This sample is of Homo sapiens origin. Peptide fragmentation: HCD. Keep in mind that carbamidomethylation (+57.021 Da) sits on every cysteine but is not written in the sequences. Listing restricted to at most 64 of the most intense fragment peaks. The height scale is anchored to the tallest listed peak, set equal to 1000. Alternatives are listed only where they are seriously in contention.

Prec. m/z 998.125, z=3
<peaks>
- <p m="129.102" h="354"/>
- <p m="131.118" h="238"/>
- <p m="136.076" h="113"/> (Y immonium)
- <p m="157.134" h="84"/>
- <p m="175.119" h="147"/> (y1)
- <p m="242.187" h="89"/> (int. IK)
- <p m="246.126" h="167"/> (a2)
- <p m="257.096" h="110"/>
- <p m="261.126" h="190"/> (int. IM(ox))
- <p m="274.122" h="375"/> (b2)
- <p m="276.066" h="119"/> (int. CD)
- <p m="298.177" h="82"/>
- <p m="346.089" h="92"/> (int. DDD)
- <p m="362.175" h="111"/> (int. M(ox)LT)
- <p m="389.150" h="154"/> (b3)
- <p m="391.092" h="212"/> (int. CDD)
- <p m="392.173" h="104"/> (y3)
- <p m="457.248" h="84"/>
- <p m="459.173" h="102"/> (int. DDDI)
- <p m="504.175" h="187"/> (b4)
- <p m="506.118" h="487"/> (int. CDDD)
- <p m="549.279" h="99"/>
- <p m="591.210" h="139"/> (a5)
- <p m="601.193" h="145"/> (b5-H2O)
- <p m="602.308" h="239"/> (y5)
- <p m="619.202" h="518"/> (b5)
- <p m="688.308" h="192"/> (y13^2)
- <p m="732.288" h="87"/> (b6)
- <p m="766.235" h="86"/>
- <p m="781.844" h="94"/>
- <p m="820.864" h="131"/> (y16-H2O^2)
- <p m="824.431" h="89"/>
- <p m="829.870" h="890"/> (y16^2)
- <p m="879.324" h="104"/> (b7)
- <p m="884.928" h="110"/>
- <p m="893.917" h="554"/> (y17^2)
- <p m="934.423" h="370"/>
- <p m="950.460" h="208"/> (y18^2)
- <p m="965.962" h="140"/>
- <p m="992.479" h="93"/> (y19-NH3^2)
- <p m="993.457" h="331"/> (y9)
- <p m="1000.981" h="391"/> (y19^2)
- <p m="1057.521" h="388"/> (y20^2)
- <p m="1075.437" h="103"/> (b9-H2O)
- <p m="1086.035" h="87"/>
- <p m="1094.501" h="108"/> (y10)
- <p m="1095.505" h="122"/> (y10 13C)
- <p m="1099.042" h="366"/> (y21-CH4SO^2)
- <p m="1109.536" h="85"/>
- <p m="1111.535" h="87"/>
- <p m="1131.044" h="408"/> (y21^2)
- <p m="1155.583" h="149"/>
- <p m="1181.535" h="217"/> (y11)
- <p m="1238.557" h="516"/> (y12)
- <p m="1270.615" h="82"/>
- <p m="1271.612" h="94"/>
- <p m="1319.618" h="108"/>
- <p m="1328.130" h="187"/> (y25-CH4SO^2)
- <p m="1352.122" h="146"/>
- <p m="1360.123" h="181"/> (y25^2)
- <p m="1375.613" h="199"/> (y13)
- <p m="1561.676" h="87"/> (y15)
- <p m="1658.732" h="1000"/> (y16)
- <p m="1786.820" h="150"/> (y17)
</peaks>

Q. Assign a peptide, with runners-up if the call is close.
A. LCDDDIM(ox)LTIKPGEHGSTYGGNPLGCR 99%

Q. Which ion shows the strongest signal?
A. Assignment for m/z 1658.732: y16, i.e. the last 16 residues (PGEHGSTYGGNPLGCR), charge 1+.

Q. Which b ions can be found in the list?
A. b2, b3, b4, b5, b6 and b7.